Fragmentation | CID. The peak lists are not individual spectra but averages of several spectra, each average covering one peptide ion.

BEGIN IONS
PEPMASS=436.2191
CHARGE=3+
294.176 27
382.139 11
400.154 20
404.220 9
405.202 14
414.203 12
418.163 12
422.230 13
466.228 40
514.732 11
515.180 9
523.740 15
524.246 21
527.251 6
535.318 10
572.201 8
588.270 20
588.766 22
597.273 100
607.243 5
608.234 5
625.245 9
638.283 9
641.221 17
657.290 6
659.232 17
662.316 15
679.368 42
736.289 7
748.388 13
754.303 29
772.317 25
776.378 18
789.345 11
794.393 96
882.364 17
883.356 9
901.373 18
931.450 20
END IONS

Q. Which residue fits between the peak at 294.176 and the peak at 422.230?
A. The match is glutamine (Q): gap 128.054, residue mass 128.059.

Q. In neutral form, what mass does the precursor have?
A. The neutral mass is 1305.635 Da, from (m/z − 1.00728) × 3.

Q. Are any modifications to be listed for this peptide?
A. Yes, specifically deamidation on N5.

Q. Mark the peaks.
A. y2+ at 294.18; y3+ at 422.23; y4+ at 535.32; y6+ at 679.37; y7+ at 794.39; y8+ at 931.45; y8++ at 466.23; y9++ at 523.74; y10++ at 597.27; b7+ at 772.32; y3-H2O+ at 404.22; y3-NH3+ at 405.20; y7-H2O+ at 776.38; y9-H2O++ at 514.73; y10-H2O++ at 588.27; y10-NH3++ at 588.77; b7-H2O+ at 754.30; int FDH at 400.15; int FDHN(+0.98) at 515.18

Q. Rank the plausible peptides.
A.
1) IFDHN(+0.98)GSLQFK - very high

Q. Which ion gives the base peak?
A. The peak at m/z 597.273 comes from y10++, that is, the last 10 residues (FDHNGSLQFK), charge 2+.